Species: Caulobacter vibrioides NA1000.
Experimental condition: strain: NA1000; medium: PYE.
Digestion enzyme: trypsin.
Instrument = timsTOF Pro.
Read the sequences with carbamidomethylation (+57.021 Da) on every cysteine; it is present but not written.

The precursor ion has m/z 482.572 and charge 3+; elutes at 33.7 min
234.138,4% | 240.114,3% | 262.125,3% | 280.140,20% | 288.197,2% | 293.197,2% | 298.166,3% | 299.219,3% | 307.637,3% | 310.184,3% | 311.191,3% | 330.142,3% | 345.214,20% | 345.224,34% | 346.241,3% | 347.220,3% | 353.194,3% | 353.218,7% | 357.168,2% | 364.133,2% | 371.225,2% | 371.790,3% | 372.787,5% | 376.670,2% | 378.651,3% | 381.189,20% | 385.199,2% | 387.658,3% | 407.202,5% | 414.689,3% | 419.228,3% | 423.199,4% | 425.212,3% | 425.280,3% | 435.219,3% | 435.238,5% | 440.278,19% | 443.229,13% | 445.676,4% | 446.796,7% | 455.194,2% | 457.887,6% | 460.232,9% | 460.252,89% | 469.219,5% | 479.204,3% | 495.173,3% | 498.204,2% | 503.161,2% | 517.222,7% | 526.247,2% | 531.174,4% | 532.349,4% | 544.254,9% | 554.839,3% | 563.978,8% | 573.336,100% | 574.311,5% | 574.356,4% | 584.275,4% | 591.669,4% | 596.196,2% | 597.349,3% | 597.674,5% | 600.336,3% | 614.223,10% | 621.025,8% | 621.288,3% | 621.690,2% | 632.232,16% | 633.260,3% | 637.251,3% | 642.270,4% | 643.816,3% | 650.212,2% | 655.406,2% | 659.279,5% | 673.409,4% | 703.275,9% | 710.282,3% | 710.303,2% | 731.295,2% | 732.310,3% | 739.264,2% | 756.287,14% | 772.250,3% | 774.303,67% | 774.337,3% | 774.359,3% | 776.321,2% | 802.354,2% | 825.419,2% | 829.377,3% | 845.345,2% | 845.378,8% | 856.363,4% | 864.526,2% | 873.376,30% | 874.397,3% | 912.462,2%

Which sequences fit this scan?
* AAHTYDDVLDGLR (confident)

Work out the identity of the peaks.
280.140: b3, 330.142: b6^2+, 345.224: y3, 353.194: a4, 378.651: b7-H2O^2+, 381.189: b4, 387.658: b7^2+, 443.229: y4-NH3, 460.252: y4, 495.173: internal TYDD, 526.247: b5-H2O, 544.254: b5, 573.336: y5, 659.279: b6, 756.287: b7-H2O, 774.303: b7, 845.378: a8, 873.376: b8